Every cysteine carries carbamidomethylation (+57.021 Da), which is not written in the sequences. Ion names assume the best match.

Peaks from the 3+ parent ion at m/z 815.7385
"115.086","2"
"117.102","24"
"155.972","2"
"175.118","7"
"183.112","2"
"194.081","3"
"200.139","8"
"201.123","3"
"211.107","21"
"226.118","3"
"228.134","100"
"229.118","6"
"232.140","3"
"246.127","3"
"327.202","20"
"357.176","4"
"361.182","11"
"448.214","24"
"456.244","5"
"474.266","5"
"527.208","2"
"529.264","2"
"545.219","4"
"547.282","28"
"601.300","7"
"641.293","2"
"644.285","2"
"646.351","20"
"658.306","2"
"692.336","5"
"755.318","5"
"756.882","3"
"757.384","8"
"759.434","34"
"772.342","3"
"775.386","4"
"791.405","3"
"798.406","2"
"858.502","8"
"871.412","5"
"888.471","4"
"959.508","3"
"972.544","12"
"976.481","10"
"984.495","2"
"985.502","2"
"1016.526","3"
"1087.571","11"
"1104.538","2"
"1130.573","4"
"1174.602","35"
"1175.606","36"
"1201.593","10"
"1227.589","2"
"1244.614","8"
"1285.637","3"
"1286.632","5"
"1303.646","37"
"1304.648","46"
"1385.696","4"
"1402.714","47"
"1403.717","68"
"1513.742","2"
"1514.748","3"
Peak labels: 175.118 = y1, 232.140 = y2, 361.182 = y3, 474.266 = y4, 601.300 = y10 2+, 692.336 = y5, 775.386 = b6, 791.405 = y6, 888.471 = b7, 959.508 = b8, 976.481 = y8, 1016.526 = b9, 1104.538 = y9, 1130.573 = b10, 1201.593 = y10, 1227.589 = b11-NH3, 1244.614 = b11
Match: NPRPFYLAGNNPQGQVW(+31.99)IEGR [0.40]

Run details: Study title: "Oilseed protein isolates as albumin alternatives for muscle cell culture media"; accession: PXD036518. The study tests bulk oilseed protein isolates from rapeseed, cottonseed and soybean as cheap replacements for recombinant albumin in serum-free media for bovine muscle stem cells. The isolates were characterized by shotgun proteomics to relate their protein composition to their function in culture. Proteolytic enzyme: trypsin. MS instrument: Orbitrap Exploris 480 | fragmentation: HCD.